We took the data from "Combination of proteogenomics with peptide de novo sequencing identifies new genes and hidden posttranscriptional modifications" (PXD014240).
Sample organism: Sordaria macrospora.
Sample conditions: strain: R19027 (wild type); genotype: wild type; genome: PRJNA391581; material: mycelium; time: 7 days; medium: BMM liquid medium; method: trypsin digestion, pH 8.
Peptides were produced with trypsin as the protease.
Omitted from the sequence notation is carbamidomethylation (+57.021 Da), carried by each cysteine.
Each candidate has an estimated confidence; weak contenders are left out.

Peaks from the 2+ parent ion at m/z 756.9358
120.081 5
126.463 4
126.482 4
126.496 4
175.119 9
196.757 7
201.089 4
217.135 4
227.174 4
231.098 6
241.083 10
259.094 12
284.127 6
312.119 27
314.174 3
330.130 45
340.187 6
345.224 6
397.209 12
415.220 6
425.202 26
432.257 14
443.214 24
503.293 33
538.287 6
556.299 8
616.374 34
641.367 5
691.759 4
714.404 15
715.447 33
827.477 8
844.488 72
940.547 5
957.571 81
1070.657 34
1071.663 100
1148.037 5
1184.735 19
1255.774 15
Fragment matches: {"y1": 175.119, "y3": 345.224, "y4": 432.257, "y5": 503.293, "y6": 616.374, "y7": 715.447, "y8": 844.488, "y9": 957.571, "y10": 1070.657, "b2": 259.094, "b3": 330.130, "b4": 443.214, "b5": 556.299, "y9-NH3": 940.547, "b2-H2O": 241.083, "b3-H2O": 312.119, "b4-H2O": 425.202, "b5-H2O": 538.287, "a2": 231.098, "a4": 415.220, "int EA": 201.089, "int IL": 227.174, "int EAI": 314.174}
Potential peptides:
  EEAILLEVLASAVR | 99%
Elemental formula: C67H117N17O22
Calculated monoisotopic mass: 1511.8559 Da
Precursor error: +0.8 ppm
Bond coverage: 11 of 13
Protein: SCD domain-containing protein (SMACR_03947, A0A8S8ZYE5)
Position in protein: 658-671
Organism: Sordaria macrospora
Residues whose order the peaks leave open: A12-V13